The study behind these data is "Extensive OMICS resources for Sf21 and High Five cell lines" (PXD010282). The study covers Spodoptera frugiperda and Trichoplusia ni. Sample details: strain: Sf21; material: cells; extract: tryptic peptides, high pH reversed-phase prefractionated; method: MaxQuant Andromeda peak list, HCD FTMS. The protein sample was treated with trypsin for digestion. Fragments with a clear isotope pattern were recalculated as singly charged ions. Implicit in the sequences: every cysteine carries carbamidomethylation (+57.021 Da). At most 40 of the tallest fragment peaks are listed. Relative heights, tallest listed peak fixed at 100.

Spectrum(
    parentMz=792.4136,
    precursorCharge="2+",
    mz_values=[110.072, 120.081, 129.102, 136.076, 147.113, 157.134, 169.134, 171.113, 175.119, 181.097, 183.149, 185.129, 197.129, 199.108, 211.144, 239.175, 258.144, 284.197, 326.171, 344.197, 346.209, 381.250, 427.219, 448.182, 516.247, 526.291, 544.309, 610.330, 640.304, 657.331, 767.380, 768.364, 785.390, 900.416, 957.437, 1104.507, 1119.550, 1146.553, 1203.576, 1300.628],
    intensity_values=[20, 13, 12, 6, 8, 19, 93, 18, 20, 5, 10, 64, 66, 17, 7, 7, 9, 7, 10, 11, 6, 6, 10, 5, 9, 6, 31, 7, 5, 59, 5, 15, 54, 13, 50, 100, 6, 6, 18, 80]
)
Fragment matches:
y1+ +R 175.119
y6+ 657.331
y7+ +Q 785.390
y8+ +D 900.416
y9+ +G 957.437
y10+ +F 1104.507
y11+ +V 1203.576
y12+ +P 1300.628
b2+ +LA 185.129
b3+ +V 284.197
b4+ +P 381.250
y6-NH3+ 640.304
y7-H2O+ 767.380
y7-NH3+ 768.364
a2+ 157.134
int(VP-CO) 169.134
int(AV) 171.113
int(VP) 197.129
int(PVF) 344.197
int(FGDQ) 448.182
int(PVFGD) 516.247
imm(F) 120.081
Potential peptides:
#1 LAVPVFGDQPANAER | very strong
PTMs: none
Elemental formula: C70H110N20O22
Precursor mass error: +1.4 ppm
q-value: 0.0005
Cleavage: one end was not made by the enzyme
Residues the ladder does not order: L1-A2, P10-E14